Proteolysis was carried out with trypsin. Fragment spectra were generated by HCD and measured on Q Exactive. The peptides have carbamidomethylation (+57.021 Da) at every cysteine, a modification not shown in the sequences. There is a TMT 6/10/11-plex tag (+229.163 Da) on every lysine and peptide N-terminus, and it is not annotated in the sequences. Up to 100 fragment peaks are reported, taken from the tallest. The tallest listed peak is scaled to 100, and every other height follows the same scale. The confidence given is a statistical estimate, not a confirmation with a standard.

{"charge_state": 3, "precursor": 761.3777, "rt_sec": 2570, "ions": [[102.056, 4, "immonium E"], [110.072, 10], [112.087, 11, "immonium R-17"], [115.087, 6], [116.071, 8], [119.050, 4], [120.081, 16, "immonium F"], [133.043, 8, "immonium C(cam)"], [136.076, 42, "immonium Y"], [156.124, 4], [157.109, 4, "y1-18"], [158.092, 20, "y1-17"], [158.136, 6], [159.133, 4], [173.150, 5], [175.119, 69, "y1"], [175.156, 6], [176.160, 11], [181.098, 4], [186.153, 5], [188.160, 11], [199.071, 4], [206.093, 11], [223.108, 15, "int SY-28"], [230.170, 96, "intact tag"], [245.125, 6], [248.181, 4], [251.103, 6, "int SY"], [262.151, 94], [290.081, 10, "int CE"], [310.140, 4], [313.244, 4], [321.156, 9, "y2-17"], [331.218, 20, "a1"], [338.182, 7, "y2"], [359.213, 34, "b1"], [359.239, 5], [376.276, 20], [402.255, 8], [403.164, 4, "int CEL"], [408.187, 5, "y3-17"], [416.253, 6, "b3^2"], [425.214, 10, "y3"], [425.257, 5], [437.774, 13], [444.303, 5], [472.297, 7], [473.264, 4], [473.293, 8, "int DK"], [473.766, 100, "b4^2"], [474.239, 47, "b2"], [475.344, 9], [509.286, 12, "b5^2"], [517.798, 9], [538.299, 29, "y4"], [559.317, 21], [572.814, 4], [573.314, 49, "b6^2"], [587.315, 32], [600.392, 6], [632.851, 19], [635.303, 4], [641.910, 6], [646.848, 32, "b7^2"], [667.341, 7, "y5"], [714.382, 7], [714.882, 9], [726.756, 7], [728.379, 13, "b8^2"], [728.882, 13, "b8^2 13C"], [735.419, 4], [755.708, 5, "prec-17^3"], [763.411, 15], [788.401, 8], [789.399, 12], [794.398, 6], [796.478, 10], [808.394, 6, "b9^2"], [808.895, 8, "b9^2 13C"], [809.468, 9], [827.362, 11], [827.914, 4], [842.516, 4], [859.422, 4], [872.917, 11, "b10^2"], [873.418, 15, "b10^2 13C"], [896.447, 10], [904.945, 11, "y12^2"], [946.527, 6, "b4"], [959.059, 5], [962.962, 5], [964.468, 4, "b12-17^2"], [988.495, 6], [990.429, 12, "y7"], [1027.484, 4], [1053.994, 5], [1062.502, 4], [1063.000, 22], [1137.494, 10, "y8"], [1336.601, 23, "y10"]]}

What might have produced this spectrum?
EDKDAQFYCELSYR, 99%

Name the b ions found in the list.
b1, b2, b3, b4, b5, b6, b7, b8, b9 and b10.